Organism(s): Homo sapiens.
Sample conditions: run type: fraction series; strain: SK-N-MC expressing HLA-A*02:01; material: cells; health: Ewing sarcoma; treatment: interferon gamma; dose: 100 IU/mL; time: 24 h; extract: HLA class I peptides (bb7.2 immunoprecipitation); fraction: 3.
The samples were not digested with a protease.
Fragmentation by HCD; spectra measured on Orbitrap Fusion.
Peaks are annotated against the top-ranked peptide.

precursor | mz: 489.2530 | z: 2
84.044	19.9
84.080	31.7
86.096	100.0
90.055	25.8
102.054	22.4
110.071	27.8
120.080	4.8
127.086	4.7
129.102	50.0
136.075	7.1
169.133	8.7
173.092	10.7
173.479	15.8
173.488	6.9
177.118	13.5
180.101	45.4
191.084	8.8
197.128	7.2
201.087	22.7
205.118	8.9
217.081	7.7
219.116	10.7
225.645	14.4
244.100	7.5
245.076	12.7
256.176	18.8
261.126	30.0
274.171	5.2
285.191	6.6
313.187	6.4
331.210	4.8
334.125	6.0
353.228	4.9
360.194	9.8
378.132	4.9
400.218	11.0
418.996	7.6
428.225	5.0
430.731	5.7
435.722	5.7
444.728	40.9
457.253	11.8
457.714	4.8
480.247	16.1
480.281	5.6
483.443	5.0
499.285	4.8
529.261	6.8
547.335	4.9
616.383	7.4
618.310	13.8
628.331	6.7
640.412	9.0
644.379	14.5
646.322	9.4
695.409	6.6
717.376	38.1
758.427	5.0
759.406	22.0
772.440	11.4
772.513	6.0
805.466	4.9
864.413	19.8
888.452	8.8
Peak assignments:
- 84.044: E-H2O immonium
- 84.080: K-NH3 immonium
- 86.096: L/I immonium
- 90.055: y1
- 102.054: E immonium
- 197.128: b2-CH4SO
- 201.087: y2-H2O
- 217.081: int DE-CO
- 245.076: int DE
- 261.126: b2
- 285.191: int VKG
- 334.125: y3
- 360.194: b3
- 400.218: int KGVD
- 435.722: b8-H2O++
- 444.728: b8++
- 457.253: precursor-CH4SO++
- 480.247: precursor-H2O++
- 616.383: a6
- 618.310: y6
- 644.379: b6
- 695.409: b7-CH4SO
- 717.376: y7
- 759.406: b7
- 864.413: y8
- 888.452: b8
Potential peptides:
- IM[Oxidation]VKGVDEA - 99%
Modifications: oxidation on M2; Formula: C41H72N10O15S; Precursor mass error: +1.5 ppm; Explained intensity: 57%; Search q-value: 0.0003; Protein's organism: Homo sapiens; Order taken from the database: K4-V6